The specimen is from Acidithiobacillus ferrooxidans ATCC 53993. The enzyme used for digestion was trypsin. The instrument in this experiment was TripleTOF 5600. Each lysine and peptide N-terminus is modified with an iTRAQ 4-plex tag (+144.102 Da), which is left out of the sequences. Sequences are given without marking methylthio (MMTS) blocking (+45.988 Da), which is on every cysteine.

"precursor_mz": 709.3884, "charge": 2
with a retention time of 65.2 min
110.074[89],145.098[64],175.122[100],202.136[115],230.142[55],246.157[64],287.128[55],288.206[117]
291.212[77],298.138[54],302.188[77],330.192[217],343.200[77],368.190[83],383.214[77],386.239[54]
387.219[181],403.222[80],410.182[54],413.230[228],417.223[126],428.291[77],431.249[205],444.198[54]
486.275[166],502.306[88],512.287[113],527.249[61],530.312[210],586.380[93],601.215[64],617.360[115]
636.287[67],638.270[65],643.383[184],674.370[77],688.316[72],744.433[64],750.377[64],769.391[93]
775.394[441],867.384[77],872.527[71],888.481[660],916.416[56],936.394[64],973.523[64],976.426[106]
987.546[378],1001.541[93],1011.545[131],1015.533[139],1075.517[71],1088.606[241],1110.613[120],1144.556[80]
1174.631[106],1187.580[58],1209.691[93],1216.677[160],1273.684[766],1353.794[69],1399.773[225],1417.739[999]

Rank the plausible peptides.
#1 GQTVITGAEELR 99%

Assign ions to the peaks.
y8+ 888.481, y7+ 775.394, y9+ 987.546, y10+ 1088.606, b3-H2O+ 413.230, b2+ 330.192, b4+ 530.312, b5+ 643.383, y11+ 1216.677, y2+ 288.206, b4-H2O+ 512.287, y1+ 175.122, b9+ 1001.541, int(ITGA) 343.200, b6+ 744.433

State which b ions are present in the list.
b2, b4, b5, b6 and b9.

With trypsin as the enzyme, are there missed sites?
No missed sites.

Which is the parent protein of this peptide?
3-phosphoshikimate 1-carboxyvinyltransferase (aroA, B5EQ20), residues 328 to 339.